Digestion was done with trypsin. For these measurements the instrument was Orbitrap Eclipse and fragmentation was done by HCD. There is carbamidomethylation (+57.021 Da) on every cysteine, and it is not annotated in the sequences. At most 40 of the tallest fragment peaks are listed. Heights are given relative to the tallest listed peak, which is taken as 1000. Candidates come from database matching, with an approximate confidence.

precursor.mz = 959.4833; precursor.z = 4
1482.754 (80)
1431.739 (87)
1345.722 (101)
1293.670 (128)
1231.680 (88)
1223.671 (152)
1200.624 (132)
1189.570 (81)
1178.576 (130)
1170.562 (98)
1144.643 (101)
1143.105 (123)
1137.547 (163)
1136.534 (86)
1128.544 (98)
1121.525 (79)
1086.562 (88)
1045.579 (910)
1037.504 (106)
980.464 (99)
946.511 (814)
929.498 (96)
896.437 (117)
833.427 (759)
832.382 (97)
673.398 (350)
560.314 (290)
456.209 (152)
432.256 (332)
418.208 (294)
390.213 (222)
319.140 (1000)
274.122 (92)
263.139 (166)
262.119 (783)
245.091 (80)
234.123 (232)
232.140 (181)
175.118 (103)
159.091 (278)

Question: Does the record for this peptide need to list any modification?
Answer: Negative.

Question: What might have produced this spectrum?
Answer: NFGVPTQETFQSVDLWERQNLNSVVICLQSLGR
Certainty: firm, 99%
Runners-up: none in contention

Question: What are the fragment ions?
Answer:
mz,ion
159.091,immonium W
175.118,y1
232.140,y2
234.123,a2
245.091,b2-NH3
262.119,b2
274.122,int(IC)
319.140,b3
390.213,a4
418.208,b4
432.256,y4
456.209,int(PTQE)
560.314,y5
673.398,y6
833.427,y7
946.511,y8
1045.579,y9
1086.562,y18^2
1121.525,b10
1143.105,y19^2
1144.643,y10
1200.624,y20^2
1231.680,y11
1293.670,y22^2
1345.722,y12

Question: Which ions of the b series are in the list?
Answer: b2, b3, b4 and b10.

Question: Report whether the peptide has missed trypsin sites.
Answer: 1 in total, after R18.

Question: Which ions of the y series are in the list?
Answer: y1, y2, y4, y5, y6, y7, y8, y9, y10, y11, y12, y18, y19, y20 and y22.